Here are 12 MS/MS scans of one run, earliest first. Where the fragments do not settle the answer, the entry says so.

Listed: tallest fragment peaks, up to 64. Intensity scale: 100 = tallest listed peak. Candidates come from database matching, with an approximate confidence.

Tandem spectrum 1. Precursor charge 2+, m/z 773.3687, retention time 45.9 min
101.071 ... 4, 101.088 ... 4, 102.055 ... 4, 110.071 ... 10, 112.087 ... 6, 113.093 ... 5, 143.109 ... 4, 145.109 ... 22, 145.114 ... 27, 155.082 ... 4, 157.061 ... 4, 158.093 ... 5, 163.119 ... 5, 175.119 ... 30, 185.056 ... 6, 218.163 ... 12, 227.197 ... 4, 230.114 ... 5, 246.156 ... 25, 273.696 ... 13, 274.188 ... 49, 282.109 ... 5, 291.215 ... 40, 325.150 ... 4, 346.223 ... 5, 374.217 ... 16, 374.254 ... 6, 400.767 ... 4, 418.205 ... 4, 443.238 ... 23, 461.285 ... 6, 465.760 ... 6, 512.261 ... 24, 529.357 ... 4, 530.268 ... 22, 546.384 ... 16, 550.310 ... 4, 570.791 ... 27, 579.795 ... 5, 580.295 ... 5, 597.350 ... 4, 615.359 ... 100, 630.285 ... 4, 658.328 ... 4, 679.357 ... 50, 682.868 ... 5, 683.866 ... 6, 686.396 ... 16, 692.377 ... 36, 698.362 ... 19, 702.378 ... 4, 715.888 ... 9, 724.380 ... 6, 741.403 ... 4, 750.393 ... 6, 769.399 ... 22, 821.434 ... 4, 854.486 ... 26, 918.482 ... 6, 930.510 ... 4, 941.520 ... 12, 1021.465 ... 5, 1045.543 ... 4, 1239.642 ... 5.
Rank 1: [+144.1021]-TQS[+79.9663]SPAAPGSM[+15.9949]K[+144.1021] [55%]; else [+144.1021]-TQSS[+79.9663]PAAPGSM[+15.9949]K[+144.1021] [40%]
Fragment annotation for the first candidate: 101.071 is immonium Q, 145.109 is whole tag, 218.163 is a1, 246.156 is b1, 274.188 is y1-17, 291.215 is y1, 346.223 is a2, 374.217 is b2, 374.254 is y2-64, 443.238 is b3-98, 461.285 is y3-64, 530.268 is b4-98, 615.359 is y5-64, 679.357 is y5, 686.396 is y6-64, 698.362 is b6-98, 724.380 is precursor-98^2, 750.393 is y6, 769.399 is b7-98, 821.434 is y7, 854.486 is y8-64, 918.482 is y8, 941.520 is y9-64, 1021.465 is b9

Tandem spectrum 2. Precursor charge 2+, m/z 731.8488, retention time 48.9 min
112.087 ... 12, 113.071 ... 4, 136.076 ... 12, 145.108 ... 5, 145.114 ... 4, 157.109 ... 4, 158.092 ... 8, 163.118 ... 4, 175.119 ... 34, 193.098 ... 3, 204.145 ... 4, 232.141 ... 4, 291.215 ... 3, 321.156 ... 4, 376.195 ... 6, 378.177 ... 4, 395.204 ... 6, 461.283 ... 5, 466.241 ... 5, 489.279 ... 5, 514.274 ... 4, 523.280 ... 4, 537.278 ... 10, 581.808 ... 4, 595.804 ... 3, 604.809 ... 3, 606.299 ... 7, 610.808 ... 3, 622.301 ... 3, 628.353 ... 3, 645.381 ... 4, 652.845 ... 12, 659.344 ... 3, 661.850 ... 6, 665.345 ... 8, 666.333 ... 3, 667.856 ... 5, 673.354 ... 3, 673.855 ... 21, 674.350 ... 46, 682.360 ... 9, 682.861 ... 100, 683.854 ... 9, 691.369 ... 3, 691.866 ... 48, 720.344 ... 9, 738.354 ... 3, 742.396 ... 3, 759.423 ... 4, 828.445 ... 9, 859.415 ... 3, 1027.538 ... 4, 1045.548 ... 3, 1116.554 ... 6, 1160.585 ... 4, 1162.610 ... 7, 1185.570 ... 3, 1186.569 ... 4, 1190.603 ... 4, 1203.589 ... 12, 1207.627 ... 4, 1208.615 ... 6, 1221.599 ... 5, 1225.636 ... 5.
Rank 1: [+144.1021]-SSGLRNS[+79.9663]AAGYR [99%]
Modifications: an iTRAQ 4-plex tag on the N-terminus and phosphorylation on S7; Elemental formula: C54[13C]3H96N20[15N]O22P; Stretches of unproven order: S2-G3, G10-Y11
Fragment annotation: 112.087 is immonium R-17, 136.076 is immonium Y, 145.108 is whole tag, 157.109 is y1-18, 158.092 is y1-17, 175.119 is y1, 204.145 is a1, 232.141 is b1, 321.156 is y2-17, 376.195 is b3, 378.177 is y3-17, 395.204 is y3, 461.283 is a4, 466.241 is y4, 489.279 is b4, 514.274 is b10-98^2, 537.278 is y5, 595.804 is b11-98^2, 606.299 is y6-98, 628.353 is b5-17, 645.381 is b5, 682.861 is precursor-98^2, 720.344 is y7-98, 742.396 is b6-17, 759.423 is b6, 828.445 is b7-98, 1027.538 is b10-98, 1190.603 is b11-98

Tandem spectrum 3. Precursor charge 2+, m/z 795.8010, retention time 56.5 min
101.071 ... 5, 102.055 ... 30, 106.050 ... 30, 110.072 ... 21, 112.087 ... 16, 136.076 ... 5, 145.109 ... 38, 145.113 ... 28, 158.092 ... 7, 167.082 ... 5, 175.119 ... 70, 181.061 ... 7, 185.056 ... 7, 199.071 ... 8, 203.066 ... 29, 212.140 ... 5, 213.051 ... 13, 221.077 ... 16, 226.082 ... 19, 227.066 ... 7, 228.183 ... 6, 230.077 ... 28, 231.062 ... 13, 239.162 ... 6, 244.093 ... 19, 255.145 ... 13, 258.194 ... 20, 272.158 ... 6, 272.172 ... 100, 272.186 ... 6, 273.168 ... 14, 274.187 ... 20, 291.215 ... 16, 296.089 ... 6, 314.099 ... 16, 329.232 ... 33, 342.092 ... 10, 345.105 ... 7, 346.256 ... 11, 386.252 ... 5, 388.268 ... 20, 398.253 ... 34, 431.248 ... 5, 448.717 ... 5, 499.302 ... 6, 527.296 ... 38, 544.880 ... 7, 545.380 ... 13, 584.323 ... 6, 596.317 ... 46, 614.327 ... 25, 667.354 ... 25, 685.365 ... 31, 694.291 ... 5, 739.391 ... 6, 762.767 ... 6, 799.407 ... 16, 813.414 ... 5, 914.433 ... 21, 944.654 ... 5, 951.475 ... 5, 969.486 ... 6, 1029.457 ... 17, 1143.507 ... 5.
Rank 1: [+144.1021]-LAS[+79.9663]ESANDDNEDS [95%]
Modifications: an iTRAQ 4-plex tag on the N-terminus and phosphorylation on S3; Elemental formula: C55[13C]3H92N16[15N]O33P; Stretches of unproven order: S3-E11
Fragment annotation: 102.055 is immonium E, 106.050 is y1, 145.109 is whole tag, 203.066 is y2-18, 221.077 is y2, 258.194 is b1, 329.232 is b2, 345.105 is int(NDD), 398.253 is b3-98, 527.296 is b4-98, 614.327 is b5-98, 685.365 is b6-98, 694.291 is b5-18, 799.407 is b7-98, 914.433 is b8-98, 1029.457 is b9-98, 1143.507 is b10-98

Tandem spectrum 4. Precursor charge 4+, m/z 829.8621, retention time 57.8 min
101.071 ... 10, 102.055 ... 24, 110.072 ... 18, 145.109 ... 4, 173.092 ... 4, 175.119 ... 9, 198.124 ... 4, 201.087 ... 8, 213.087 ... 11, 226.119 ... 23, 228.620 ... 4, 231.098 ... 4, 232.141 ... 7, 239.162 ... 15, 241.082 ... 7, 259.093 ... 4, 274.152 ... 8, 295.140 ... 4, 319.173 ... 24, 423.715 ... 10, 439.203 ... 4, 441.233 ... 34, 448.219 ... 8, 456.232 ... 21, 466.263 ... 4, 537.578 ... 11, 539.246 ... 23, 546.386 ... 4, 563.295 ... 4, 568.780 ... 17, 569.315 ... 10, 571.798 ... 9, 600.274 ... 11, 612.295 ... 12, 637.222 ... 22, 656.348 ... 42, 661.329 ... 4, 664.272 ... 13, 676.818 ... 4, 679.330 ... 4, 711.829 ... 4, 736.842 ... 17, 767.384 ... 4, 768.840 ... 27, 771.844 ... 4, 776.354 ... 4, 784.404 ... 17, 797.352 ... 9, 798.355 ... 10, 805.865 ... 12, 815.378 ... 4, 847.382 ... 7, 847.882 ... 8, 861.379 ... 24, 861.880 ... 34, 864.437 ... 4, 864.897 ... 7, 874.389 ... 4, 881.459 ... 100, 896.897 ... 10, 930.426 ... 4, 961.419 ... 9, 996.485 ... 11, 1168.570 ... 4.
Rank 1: [+144.1021]-EM[+15.9949]QDK[+144.1021]AESES[+79.9663]DGQAEETADPQSLHSGR [95%]
Modifications: an iTRAQ 4-plex tag on the N-terminus, oxidation on M2, an iTRAQ 4-plex tag on K5 and phosphorylation on S10; Elemental formula: C123[13C]6H207N38[15N]2O58PS; Stretches of unproven order: M2-D4, K5-E7, S10-E16, T17-A18
Fragment annotation: 101.071 is immonium Q, 102.055 is immonium E, 110.072 is immonium H, 145.109 is whole tag, 173.092 is int(TA), 175.119 is y1, 198.124 is int(PQ-28), 201.087 is int(AE), 213.087 is int(DP), 226.119 is int(PQ), 228.620 is y4^2, 231.098 is int(ET), 232.141 is y2, 241.082 is int(EE-18), 259.093 is int(EE), 274.152 is b1, 319.173 is y3, 439.203 is y4-17, 441.233 is y8^2, 456.232 is y4, 563.295 is int(PQSLH), 568.780 is b7^2, 569.315 is y5, 600.274 is b4-64, 612.295 is b8^2, 656.348 is y6, 664.272 is b4, 676.818 is b9^2, 767.384 is y7-17, 768.840 is b11-98^2, 784.404 is y7, 797.352 is b12-98^2, 861.379 is b13-98^2, 861.880 is b13-98^2 13C, 864.437 is y8-17, 881.459 is y8, 896.897 is b14-98^2, 961.419 is b15-98^2, 996.485 is y9, 1168.570 is y11

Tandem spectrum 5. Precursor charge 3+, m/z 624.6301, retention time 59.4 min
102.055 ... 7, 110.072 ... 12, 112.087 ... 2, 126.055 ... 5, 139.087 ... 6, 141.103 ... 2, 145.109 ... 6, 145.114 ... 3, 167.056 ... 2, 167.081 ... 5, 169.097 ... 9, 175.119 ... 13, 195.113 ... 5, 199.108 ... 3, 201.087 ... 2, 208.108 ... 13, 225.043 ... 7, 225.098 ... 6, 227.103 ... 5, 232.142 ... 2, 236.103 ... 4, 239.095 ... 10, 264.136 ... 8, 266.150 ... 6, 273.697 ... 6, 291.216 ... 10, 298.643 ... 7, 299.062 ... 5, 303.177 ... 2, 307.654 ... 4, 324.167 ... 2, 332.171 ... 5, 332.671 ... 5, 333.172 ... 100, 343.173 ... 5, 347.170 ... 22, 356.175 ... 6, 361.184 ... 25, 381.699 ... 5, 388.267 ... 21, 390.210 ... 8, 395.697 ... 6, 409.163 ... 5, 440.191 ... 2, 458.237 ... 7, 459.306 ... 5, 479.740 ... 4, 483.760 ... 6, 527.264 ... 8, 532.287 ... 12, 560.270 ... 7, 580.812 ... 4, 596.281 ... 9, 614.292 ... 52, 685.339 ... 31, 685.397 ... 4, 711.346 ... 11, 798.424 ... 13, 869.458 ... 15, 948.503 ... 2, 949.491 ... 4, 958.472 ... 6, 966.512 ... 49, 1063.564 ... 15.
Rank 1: [+144.1021]-SEPSS[+79.9663]PPPAIASHSQR [85%]; else [+144.1021]-SEPS[+79.9663]SPPPAIASHSQR [15%]
Modifications: an iTRAQ 4-plex tag on the N-terminus and phosphorylation on S5; Elemental formula: C73[13C]3H123N23[15N]O29P; Stretches of unproven order: S4-S5
Fragment annotation for the first candidate: 102.055 is immonium E, 110.072 is immonium H, 112.087 is immonium R-17, 141.103 is int(PA-28), 145.109 is whole tag, 169.097 is int(PA), 175.119 is y1, 195.113 is int(PP), 199.108 is int(EP-28), 225.098 is int(SH), 227.103 is int(EP), 232.142 is b1, 264.136 is y4^2, 266.150 is int(PPA), 303.177 is y2, 307.654 is y5^2, 343.173 is y6^2, 361.184 is b2, 390.210 is y3, 440.191 is int(SHSQ), 458.237 is b3, 483.760 is y9^2, 527.264 is y4, 532.287 is y10^2, 580.812 is y11^2, 685.339 is y6, 711.346 is b6-98, 798.424 is y7, 869.458 is y8, 948.503 is y9-18, 949.491 is y9-17, 966.512 is y9, 1063.564 is y10

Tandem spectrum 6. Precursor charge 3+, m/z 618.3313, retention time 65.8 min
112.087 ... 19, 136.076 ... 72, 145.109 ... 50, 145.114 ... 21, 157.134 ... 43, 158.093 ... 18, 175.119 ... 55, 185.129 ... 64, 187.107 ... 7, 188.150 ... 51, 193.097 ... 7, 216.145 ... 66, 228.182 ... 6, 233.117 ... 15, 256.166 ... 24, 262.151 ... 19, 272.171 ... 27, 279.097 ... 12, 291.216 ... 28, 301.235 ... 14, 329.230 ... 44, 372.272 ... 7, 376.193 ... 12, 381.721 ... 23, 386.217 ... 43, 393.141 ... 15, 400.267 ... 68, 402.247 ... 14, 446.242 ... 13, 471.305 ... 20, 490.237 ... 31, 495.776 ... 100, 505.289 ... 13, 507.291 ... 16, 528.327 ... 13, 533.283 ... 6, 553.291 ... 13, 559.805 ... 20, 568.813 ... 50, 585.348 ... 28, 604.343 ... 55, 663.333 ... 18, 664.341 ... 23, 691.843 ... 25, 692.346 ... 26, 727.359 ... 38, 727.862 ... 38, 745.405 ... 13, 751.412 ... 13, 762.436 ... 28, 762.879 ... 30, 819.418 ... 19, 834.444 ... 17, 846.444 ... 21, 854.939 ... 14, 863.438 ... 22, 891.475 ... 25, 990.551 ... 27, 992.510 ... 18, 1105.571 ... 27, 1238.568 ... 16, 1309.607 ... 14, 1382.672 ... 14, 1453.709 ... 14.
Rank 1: [+144.1021]-ALAAGGYDVEK[+144.1021]NNSR [99%]
Modifications: an iTRAQ 4-plex tag on the N-terminus and an iTRAQ 4-plex tag on K11; Elemental formula: C73[13C]6H129N23[15N]2O26; Stretches of unproven order: none
Fragment annotation: 112.087 is immonium R-17, 136.076 is immonium Y, 145.109 is whole tag, 157.134 is int(LA-28), 158.093 is y1-17, 175.119 is y1, 185.129 is int(LA), 188.150 is a1, 216.145 is b1, 256.166 is int(LAA), 262.151 is y2, 279.097 is int(YD), 301.235 is a2, 329.230 is b2, 372.272 is a3, 376.193 is y3, 381.721 is y5^2, 393.141 is int(GGYD), 400.267 is b3, 402.247 is int(EK[+144.1021]), 446.242 is y6^2, 471.305 is b4, 490.237 is y4, 495.776 is y7^2, 528.327 is b5, 553.291 is y8^2, 585.348 is b6, 663.333 is y10^2, 691.843 is y11^2, 692.346 is y11^2 13C, 727.359 is y12^2, 727.862 is y12^2 13C, 745.405 is y5-17, 762.436 is y5, 762.879 is y13^2, 819.418 is y14^2, 863.438 is b8, 891.475 is y6, 990.551 is y7, 1105.571 is y8, 1382.672 is y11, 1453.709 is y12

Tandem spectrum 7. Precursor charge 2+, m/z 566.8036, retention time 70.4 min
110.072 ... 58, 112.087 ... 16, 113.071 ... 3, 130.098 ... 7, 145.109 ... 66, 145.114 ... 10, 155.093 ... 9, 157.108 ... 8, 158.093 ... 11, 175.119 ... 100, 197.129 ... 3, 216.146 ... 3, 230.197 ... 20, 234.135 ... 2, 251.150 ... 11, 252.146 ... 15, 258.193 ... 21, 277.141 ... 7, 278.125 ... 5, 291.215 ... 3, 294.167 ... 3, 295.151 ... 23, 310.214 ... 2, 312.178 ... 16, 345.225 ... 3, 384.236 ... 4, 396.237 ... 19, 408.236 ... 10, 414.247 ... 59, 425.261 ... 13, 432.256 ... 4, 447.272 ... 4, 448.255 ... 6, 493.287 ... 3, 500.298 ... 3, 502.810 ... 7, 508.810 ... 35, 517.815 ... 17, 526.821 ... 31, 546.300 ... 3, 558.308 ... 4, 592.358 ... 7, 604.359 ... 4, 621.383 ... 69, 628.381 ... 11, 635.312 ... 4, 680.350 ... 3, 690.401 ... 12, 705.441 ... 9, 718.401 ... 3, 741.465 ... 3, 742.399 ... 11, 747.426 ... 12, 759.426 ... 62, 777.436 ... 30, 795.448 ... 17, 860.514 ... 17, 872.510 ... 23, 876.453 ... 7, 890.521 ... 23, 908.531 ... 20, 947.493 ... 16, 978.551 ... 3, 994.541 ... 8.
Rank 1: [+144.1021]-LSS[+79.9663]PVLHR [99%]
Modifications: an iTRAQ 4-plex tag on the N-terminus and phosphorylation on S3; Elemental formula: C44[13C]3H82N14[15N]O15P; Stretches of unproven order: P4-V5
Fragment annotation: 110.072 is immonium H, 112.087 is immonium R-17, 145.109 is whole tag, 157.108 is y1-18, 158.093 is y1-17, 175.119 is y1, 197.129 is int(PV), 230.197 is a1, 251.150 is int(LH), 258.193 is b1, 294.167 is y2-18, 295.151 is y2-17, 310.214 is int(PVL), 312.178 is y2, 345.225 is b2, 408.236 is y3-17, 414.247 is b3-98, 425.261 is y3, 447.272 is int(PVLH), 517.815 is precursor-98^2, 604.359 is y5-17, 621.383 is y5, 690.401 is y6-98, 777.436 is y7-98, 860.514 is b7-98

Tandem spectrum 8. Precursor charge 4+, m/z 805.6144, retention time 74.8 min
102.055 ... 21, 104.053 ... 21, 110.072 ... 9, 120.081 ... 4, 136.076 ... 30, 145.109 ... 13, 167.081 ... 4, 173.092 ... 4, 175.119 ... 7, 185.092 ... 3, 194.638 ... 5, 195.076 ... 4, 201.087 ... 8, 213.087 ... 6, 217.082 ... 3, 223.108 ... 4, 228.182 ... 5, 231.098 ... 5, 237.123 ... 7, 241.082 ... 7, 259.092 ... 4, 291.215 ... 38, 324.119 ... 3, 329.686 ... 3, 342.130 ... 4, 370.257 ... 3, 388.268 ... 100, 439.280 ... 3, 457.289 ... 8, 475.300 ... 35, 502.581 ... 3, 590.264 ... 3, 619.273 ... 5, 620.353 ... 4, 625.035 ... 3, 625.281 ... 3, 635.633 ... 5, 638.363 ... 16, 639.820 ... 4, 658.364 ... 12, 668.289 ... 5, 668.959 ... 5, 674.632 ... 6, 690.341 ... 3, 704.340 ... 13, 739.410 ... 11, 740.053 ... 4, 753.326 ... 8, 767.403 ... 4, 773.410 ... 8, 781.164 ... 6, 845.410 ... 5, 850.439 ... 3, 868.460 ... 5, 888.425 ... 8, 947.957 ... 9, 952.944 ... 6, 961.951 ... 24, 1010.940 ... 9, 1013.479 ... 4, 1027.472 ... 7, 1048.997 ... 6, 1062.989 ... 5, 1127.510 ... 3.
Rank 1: [+144.1021]-IERDS[+79.9663]REHEEPTTSEMAEETYSPK[+144.1021] [99%]
Modifications: an iTRAQ 4-plex tag on the N-terminus, phosphorylation on S5 and an iTRAQ 4-plex tag on K24; Elemental formula: C125[13C]6H208N35[15N]2O53PS; Stretches of unproven order: I1-D4, S5-E10, P11-E15, M16-E18
Fragment annotation: 102.055 is immonium E, 104.053 is immonium M, 110.072 is immonium H, 136.076 is immonium Y, 145.109 is whole tag, 167.081 is int(SP-18), 173.092 is int(AE-28), 185.092 is int(SP), 194.638 is y2^2, 201.087 is int(AE), 213.087 is int(ET-18), 217.082 is int(SE), 231.098 is int(ET), 241.082 is int(EE-18), 259.092 is int(EE), 291.215 is y1, 329.686 is b4^2, 370.257 is y2-18, 388.268 is y2, 457.289 is y3-18, 475.300 is y3, 620.353 is y4-18, 638.363 is y4, 639.820 is b9-98^2, 658.364 is b4, 704.340 is b10-98^2, 739.410 is y5, 753.326 is b10^2, 850.439 is y6-18, 868.460 is y6, 961.951 is b15-98^2, 1010.940 is b15^2, 1027.472 is b16-98^2, 1062.989 is b17-98^2, 1127.510 is b18-98^2

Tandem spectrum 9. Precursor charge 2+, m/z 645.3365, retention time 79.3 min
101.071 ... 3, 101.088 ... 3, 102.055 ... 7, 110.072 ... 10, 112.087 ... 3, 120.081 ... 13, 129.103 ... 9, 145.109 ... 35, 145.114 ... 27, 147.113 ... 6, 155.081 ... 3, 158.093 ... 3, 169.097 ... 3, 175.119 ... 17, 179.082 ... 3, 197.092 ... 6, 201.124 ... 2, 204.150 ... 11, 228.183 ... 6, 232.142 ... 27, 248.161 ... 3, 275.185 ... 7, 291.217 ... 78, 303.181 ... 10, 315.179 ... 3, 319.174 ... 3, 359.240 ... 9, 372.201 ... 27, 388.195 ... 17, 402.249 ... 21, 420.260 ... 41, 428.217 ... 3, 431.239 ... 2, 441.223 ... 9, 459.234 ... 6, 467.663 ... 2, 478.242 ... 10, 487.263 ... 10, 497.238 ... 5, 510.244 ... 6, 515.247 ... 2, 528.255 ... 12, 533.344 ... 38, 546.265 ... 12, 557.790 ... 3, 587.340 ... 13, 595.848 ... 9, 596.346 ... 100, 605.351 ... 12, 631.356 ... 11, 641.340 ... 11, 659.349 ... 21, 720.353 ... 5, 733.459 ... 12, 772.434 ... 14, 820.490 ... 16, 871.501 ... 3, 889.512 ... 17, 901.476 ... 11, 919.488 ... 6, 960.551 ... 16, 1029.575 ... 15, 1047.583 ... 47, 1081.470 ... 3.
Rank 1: [+144.1021]-SAS[+79.9663]SSLLEK[+144.1021] [95%]
Modifications: an iTRAQ 4-plex tag on the N-terminus, phosphorylation on S3 and an iTRAQ 4-plex tag on K9; Elemental formula: C46[13C]6H93N12[15N]2O21P; Stretches of unproven order: S5-L6
Fragment annotation: 102.055 is immonium E, 145.109 is whole tag, 201.124 is int(SL), 204.150 is a1, 232.142 is b1, 275.185 is a2, 291.217 is y1, 303.181 is b2, 372.201 is b3-98, 402.249 is y2-18, 420.260 is y2, 459.234 is b4-98, 533.344 is y3, 546.265 is b5-98, 596.346 is precursor-98^2, 659.349 is b6-98, 733.459 is y5, 772.434 is b7-98, 820.490 is y6, 889.512 is y7-98, 901.476 is b8-98, 960.551 is y8-98

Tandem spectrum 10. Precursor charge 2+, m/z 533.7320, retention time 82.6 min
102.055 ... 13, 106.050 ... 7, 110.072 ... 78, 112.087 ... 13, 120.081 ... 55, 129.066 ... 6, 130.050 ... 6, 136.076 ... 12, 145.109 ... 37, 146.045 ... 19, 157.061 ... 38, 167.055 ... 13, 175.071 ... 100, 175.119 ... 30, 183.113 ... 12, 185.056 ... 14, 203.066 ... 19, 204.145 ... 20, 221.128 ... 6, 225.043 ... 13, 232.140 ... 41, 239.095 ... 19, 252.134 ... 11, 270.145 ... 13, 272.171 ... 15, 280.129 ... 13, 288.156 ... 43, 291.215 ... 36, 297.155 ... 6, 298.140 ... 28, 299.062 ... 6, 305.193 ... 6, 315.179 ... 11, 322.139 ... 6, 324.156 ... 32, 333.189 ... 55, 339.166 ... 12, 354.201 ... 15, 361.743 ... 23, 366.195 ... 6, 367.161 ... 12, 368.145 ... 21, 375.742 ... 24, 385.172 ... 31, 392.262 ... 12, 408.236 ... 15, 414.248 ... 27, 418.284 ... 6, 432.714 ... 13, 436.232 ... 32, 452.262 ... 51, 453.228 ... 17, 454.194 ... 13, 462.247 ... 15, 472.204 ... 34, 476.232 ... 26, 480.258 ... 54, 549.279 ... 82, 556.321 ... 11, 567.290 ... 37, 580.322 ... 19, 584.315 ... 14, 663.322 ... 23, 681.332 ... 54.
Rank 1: [+144.1021]-STFSNLS[+79.9663]S [90%]; else [+144.1021]-STFSNLSS[+79.9663] [5%]
Modifications: an iTRAQ 4-plex tag on the N-terminus and phosphorylation on S7; Elemental formula: C39[13C]3H68N10[15N]O19P; Stretches of unproven order: L6-S7
Fragment annotation for the first candidate: 106.050 is y1, 120.081 is immonium F, 145.109 is whole tag, 175.071 is y2-98, 204.145 is a1, 232.140 is b1, 288.156 is y3-98, 305.193 is a2, 315.179 is b2-18, 333.189 is b2, 452.262 is a3, 462.247 is b3-18, 480.258 is b3, 549.279 is b4-18, 567.290 is b4, 663.322 is b5-18, 681.332 is b5

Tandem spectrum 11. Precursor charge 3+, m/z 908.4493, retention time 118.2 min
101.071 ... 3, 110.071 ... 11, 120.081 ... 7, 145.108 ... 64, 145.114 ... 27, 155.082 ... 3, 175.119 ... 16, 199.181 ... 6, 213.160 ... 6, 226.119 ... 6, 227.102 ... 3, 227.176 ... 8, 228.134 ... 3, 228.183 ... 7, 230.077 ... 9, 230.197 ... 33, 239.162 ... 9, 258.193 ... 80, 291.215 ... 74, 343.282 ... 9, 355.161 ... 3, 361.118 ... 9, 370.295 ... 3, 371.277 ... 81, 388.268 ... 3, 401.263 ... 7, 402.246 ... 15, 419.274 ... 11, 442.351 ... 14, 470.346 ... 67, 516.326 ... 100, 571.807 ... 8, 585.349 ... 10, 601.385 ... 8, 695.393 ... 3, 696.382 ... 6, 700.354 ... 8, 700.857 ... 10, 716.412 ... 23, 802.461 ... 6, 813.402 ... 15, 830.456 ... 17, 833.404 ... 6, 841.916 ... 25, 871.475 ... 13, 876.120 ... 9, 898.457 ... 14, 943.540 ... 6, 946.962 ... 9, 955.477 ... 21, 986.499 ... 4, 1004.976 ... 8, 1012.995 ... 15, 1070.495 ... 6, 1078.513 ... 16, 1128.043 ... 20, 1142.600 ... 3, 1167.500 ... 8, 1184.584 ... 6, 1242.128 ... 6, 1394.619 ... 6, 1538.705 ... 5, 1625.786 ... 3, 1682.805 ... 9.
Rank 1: [+144.1021]-LIVMDNLGPEQERDTGQS[+79.9663]PQK[+144.1021] [95%]
Modifications: an iTRAQ 4-plex tag on the N-terminus, phosphorylation on S18 and an iTRAQ 4-plex tag on K21; Elemental formula: C106[13C]6H188N31[15N]2O41PS; Stretches of unproven order: G8-S18
Fragment annotation: 101.071 is immonium Q, 145.108 is whole tag, 155.082 is int(GP), 213.160 is int(IV), 226.119 is int(PQ), 227.102 is int(PE), 228.134 is int(NL), 230.077 is int(DN), 230.197 is a1, 258.193 is b1, 291.215 is y1, 343.282 is a2, 355.161 is int(PEQ), 361.118 is int(MDN), 371.277 is b2, 401.263 is y2-18, 402.246 is y2-17, 419.274 is y2, 442.351 is a3, 470.346 is b3, 516.326 is y3, 571.807 is y9-98^2, 585.349 is y4-98, 601.385 is b4, 700.354 is y11-98^2, 700.857 is y11-98^2 13C, 716.412 is b5, 802.461 is a6, 813.402 is y13-98^2, 830.456 is b6, 841.916 is y14-98^2, 871.475 is y7-98, 898.457 is y15-98^2, 943.540 is b7, 955.477 is y16-98^2, 986.499 is y8-98, 1012.995 is y17-98^2, 1078.513 is y18-98^2, 1128.043 is y19-98^2, 1142.600 is y9-98, 1184.584 is y20-98^2, 1625.786 is y13-98, 1682.805 is y14-98

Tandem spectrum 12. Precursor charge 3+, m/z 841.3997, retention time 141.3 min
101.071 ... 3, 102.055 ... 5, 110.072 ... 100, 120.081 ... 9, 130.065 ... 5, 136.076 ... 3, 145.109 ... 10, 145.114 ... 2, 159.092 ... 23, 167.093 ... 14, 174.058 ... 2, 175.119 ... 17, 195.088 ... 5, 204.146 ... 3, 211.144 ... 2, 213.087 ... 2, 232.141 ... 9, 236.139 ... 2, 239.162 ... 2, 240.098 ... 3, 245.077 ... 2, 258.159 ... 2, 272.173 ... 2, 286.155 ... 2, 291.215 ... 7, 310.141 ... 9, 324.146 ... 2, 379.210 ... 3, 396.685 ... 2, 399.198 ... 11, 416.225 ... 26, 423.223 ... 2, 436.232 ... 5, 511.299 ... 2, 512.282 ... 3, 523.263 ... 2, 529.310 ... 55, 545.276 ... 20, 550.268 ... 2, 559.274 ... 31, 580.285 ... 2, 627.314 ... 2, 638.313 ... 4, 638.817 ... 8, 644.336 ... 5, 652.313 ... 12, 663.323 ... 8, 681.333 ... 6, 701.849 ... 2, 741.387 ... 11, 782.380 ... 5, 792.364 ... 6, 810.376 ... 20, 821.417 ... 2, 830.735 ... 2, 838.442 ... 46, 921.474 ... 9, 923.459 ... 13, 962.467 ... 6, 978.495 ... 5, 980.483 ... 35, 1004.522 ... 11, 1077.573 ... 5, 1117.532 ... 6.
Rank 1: [+144.1021]-SFGSGTELGHWVTT[+79.9663]PPDIPGSR [99%]
Modifications: an iTRAQ 4-plex tag on the N-terminus and phosphorylation on T14; Elemental formula: C106[13C]3H165N29[15N]O37P; Stretches of unproven order: T13-T14, P19-S21
Fragment annotation: 102.055 is immonium E, 110.072 is immonium H, 120.081 is immonium F, 145.109 is whole tag, 159.092 is immonium W, 167.093 is int(GH-28), 175.119 is y1, 195.088 is int(GH), 204.146 is a1, 211.144 is int(IP), 213.087 is int(PD), 232.141 is b1, 258.159 is int(WV-28), 286.155 is int(WV), 310.141 is int(PPD), 324.146 is int(HW), 379.210 is b2, 399.198 is y4-17, 416.225 is y4, 423.223 is int(PPDI), 436.232 is b3, 511.299 is y5-18, 512.282 is y5-17, 523.263 is b4, 529.310 is y5, 550.268 is b10-18^2, 559.274 is b10^2, 580.285 is b5, 627.314 is y6-17, 644.336 is y6, 652.313 is b11^2, 663.323 is b6-18, 681.333 is b6, 701.849 is b12^2, 741.387 is y7, 782.380 is a7, 792.364 is b7-18, 810.376 is b7, 821.417 is y8-17, 838.442 is y8, 921.474 is y9-98, 923.459 is b8, 962.467 is b9-18, 980.483 is b9, 1117.532 is b10

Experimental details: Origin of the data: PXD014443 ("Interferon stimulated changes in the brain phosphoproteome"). The origin of the sample is Mus musculus. Digestion of the proteins employed trypsin. Instrument for these spectra: Q Exactive.